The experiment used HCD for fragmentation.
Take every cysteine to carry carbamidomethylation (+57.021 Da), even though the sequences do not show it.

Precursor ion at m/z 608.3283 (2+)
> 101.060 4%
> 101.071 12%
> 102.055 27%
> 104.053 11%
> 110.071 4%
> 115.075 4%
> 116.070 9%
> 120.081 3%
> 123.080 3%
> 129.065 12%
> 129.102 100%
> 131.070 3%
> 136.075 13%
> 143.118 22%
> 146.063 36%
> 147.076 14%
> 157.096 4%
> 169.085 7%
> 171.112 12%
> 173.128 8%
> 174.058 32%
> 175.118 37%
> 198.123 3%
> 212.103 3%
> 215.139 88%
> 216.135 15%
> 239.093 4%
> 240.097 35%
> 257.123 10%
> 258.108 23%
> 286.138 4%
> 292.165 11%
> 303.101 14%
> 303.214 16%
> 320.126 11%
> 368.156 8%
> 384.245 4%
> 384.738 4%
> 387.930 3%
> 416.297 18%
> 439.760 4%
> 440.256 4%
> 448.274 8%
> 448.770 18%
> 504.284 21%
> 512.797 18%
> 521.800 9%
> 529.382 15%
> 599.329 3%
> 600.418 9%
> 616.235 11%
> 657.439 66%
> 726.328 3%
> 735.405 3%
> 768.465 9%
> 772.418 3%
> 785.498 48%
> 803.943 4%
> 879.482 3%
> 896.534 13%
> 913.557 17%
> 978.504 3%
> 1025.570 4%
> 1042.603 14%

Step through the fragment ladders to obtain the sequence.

The precursor sits at m/z 608.3283 with charge 2+, so the neutral mass is 1214.642 Da.

y ions read from the C-terminal end; the starting point is water plus a proton (19.018):
y1 175.118: +156.100 = R
y2 303.214: +128.096 = K
y3 416.297: +113.083 = L/I
y4 529.382: +113.085 = L/I
y5 600.418: +71.036 = A
y6 657.439: +57.021 = G
y7 785.498: +128.059 = Q
y8 913.557: +128.059 = Q
y9 1042.603: +129.046 = E
Subtracting the last y ion from MH+: 173.05 = M with the terminal +42.01

Beginning at a proton (1.007), read the b ions from the N-terminus:
b1 174.058: +173.051 = M with the terminal +42.01
b2 303.101: +129.043 = E
b 616.235: +313.134 = an unassigned stretch

The match is (ac)-MEQQGALLKR (calculated mass 1214.644 Da). The masses do not tell L from I, so that choice is not read from the ladders.

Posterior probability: 0.99
Assigned peaks: 657.439: y6, 785.498: y7, 175.118: y1, 146.063: a1, 240.097: EQ-18 internal, 174.058: b1, 102.055: imm(E), 258.108: EQ internal, 416.297: y3, 448.770: y8-17^2, 512.797: y9-18^2, 913.557: y8, 303.214: y2, 529.382: y4, 303.101: b2, 1042.603: y9, 896.534: y8-17, 101.071: imm(Q), 129.065: GA internal, 616.235: b5, 104.053: imm(M), 257.123: QQ internal, 600.418: y5, 521.800: y9^2, 768.465: y7-17, 384.738: y7-17^2, 1025.570: y9-17, 599.329: p-18^2